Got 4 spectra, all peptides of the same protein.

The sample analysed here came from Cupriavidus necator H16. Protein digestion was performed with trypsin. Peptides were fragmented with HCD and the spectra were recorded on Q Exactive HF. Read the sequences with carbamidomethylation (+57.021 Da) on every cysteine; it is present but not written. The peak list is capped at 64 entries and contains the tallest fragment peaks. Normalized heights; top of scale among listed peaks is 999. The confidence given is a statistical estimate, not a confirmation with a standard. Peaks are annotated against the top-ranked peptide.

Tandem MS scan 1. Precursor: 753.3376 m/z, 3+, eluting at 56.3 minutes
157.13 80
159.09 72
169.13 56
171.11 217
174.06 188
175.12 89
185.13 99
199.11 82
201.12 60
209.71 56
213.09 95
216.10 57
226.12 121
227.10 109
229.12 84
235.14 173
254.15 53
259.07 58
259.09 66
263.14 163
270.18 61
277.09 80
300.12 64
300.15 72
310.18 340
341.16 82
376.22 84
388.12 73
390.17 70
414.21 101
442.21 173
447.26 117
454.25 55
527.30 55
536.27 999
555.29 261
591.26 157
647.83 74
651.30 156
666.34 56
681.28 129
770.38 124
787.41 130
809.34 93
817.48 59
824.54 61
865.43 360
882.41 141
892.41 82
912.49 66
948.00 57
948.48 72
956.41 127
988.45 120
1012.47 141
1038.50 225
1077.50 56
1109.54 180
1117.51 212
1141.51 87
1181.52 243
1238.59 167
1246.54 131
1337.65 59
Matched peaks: 310.18 -> y2 +YK, 536.27 -> y4 +PE, 651.30 -> y5 +D, 865.43 -> y7 +IT, 1012.47 -> y8 +M(ox), 1141.51 -> y9 +E, 199.11 -> b2 +TP, 442.21 -> b4 +GW, 555.29 -> b5 +I, 770.38 -> b7 +SQ, 988.45 -> b8 +W(diox), 1246.54 -> b10 +EE, 171.11 -> a2, 414.21 -> a4, 527.30 -> a5, 201.12 -> int(IS), 213.09 -> int(DP), 216.10 -> int(SQ), 227.10 -> int(PE), 259.07 -> int(EM(ox)-H2O), 259.09 -> int(EE), 277.09 -> int(EM(ox)), 341.16 -> int(PGW), 390.17 -> int(EM(ox)I), 454.25 -> int(PGWI), 159.09 -> imm. W
Peptide candidates:
1. TPGWISQW(diox)EEM(ox)ITDPEYK	0.90

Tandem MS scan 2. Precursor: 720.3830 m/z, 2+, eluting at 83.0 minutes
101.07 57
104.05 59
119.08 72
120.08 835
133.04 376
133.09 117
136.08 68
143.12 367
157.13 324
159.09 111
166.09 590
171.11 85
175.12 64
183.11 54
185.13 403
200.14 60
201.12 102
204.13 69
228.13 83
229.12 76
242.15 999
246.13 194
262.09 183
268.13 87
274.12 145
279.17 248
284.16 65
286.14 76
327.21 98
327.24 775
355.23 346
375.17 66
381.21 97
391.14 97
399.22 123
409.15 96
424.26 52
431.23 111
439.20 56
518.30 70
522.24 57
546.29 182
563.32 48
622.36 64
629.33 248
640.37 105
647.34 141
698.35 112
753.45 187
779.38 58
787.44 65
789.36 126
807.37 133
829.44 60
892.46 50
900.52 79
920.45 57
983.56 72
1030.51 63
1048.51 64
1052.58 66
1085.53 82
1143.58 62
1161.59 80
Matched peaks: 166.09 -> y1 +F, 279.17 -> y2 +I, 439.20 -> y3 +C, 1085.53 -> y9, 185.13 -> b2 +AL, 242.15 -> b3 +G, 355.23 -> b4 +I, 640.37 -> b7 +PTS, 753.45 -> b8 +L, 900.52 -> b9 +F, 1161.59 -> b11 +TC, 522.24 -> y4-H2O, 622.36 -> b7-H2O, 983.56 -> b10-H2O, 1143.58 -> b11-H2O, 157.13 -> a2, 327.24 -> a4, 143.12 -> int(LG-CO), 171.11 -> int(LG), 183.11 -> int(SL-H2O), 201.12 -> int(SL), 246.13 -> int(CI-CO), 262.09 -> int(TC), 268.13 -> int(PTS-H2O), 274.12 -> int(CI), 286.14 -> int(PTS), 375.17 -> int(TCI), 391.14 -> int(FTC-H2O), 399.22 -> int(IPTS), 409.15 -> int(FTC), 546.29 -> int(PTSLF), 647.34 -> int(PTSLFT), 120.08 -> imm. F, 133.04 -> imm. C(cam)
Peptide candidates:
1. ALGIPTSLFTCIF	0.99

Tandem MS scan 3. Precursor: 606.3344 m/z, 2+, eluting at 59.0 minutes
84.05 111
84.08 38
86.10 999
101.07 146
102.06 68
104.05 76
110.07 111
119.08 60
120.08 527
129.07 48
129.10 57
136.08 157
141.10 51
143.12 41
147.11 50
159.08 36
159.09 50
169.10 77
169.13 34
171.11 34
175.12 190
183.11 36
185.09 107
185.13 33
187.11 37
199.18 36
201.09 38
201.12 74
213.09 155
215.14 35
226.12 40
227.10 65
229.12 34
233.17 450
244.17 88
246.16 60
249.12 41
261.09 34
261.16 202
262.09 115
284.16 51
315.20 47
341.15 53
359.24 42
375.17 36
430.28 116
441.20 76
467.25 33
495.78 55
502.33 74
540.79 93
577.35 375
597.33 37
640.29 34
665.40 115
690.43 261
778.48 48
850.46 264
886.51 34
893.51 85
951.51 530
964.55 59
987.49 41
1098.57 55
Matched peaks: 175.12 -> y1 +R, 246.16 -> y2 +A, 359.24 -> y3 +L, 430.28 -> y4 +A, 577.35 -> y5 +F, 690.43 -> y6 +I, 850.46 -> y7 +C, 951.51 -> y8 +T, 1098.57 -> y9 +F, 261.16 -> b2 +LF, 467.25 -> y8-H2O²⁺, 540.79 -> y9-H2O²⁺, 233.17 -> a2, 597.33 -> precursor-H2O²⁺, 185.13 -> int(AL), 249.12 -> int(FT), 262.09 -> int(TC), 375.17 -> int(TCI), 86.10 -> imm. L/I, 120.08 -> imm. F
Peptide candidates:
1. LFTCIFALAR	0.99

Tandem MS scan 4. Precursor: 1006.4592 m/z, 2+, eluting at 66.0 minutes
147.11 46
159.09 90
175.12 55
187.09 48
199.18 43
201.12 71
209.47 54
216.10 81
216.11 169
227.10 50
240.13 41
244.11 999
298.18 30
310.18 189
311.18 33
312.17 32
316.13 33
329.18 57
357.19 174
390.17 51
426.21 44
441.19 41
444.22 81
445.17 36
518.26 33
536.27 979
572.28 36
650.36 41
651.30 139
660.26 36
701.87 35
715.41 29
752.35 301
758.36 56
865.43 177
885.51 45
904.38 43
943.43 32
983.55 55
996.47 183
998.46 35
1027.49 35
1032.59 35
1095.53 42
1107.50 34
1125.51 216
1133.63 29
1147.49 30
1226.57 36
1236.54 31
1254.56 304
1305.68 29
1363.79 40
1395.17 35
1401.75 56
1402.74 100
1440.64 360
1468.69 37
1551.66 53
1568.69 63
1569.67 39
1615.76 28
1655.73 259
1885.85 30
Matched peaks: 147.11 -> y1 +K, 310.18 -> y2 +Y, 536.27 -> y4 +PE, 651.30 -> y5 +D, 752.35 -> y6 +T, 865.43 -> y7 +I, 996.47 -> y8 +M, 1125.51 -> y9 +E, 1254.56 -> y10 +E, 1440.64 -> y11 +W, 1568.69 -> y12 +Q, 1655.73 -> y13 +S, 244.11 -> b2 +GW, 357.19 -> b3 +I, 444.22 -> b4 +S, 572.28 -> b5 +Q, 758.36 -> b6 +W, 1147.49 -> b9 +EEM, 518.26 -> y4-H2O, 1107.50 -> y9-H2O, 1236.54 -> y10-H2O, 1551.66 -> y12-NH3, 426.21 -> b4-H2O, 216.11 -> a2, 201.12 -> int(IS), 216.10 -> int(SQ), 227.10 -> int(PE), 316.13 -> int(WE), 329.18 -> int(ISQ), 390.17 -> int(PEY), 445.17 -> int(WEE), 159.09 -> imm. W
Peptide candidates:
1. GWISQWEEMITDPEYK	0.99

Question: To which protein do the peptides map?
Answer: Citrate synthase (cisY, Q0K8G2).

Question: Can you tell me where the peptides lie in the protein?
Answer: ALGIPTSLFTCIF (377-389), LFTCIFALAR (384-393), TPGWISQWEEMITDPEYK (394-411), GWISQWEEMITDPEYK (396-411).

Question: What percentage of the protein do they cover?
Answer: 35 of 433 residues; coverage 8%.